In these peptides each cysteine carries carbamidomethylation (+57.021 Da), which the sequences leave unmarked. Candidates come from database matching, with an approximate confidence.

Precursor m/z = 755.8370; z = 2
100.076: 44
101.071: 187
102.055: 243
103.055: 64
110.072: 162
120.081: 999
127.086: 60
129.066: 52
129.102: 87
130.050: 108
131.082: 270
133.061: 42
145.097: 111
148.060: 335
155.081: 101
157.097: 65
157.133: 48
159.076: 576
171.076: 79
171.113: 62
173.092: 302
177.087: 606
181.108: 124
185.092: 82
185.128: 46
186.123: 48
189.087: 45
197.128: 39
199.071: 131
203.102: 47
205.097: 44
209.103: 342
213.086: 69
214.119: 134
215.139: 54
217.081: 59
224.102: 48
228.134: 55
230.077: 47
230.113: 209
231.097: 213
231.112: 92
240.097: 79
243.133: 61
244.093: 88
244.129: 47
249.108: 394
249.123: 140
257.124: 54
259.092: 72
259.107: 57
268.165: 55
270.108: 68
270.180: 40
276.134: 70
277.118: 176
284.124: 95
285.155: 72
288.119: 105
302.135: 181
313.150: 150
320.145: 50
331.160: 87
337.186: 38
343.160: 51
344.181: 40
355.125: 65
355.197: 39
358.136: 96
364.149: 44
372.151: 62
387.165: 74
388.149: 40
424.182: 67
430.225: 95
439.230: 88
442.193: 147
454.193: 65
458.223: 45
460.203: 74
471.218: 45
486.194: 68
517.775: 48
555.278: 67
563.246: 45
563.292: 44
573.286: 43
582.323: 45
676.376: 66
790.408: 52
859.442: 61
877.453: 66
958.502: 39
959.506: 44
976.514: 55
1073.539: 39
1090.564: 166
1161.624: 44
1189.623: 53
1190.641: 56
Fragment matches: immonium F (120.081) | y(2) (177.087) | b(2) (159.076) | a(2) (131.082) | immonium E (102.055) | b(3) (230.113) | immonium Q (101.071) | int ATE (302.135) | b(4)-H2O (313.150) | b(5)-H2O (442.193) | y(3)-H2O (288.119) | int NDQ (358.136) | int ATE-H2O (284.124) | b(4) (331.160) | b(5) (460.203) | int NDQQ (486.194) | b(6)-H2O (555.278) | int DQQ (372.151) | int LND (343.160) | int AAT (244.129) | int LNDQ (471.218) | int TELN (458.223) | y(5)-H2O (563.246) | int FES (364.149) | b(6) (573.286) | int TEL (344.181)
Putative peptide: SAATELNDQQFESA [probable, 85%]
Modifications: none
Molecular formula: C62H95N17O27
Calculated mass: 1509.6583 Da
Mass error: +0.7 ppm
Backbone bonds with an ion: 6 of 13
Neutral mass: 1509.659 Da
Stretches of unproven order: S1-A2, N7-E12, S13-A14

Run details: Species of origin: Synechococcus elongatus PCC 7942 = FACHB-805. The sample: strain: PCC 7942; material: isolated thylakoid membranes; genotype: wild type; medium: BG11; treatment: growth light (40 µmol photons m-2 s-1); time: 14 days. The digesting enzyme was trypsin. Instrument used: Q Exactive.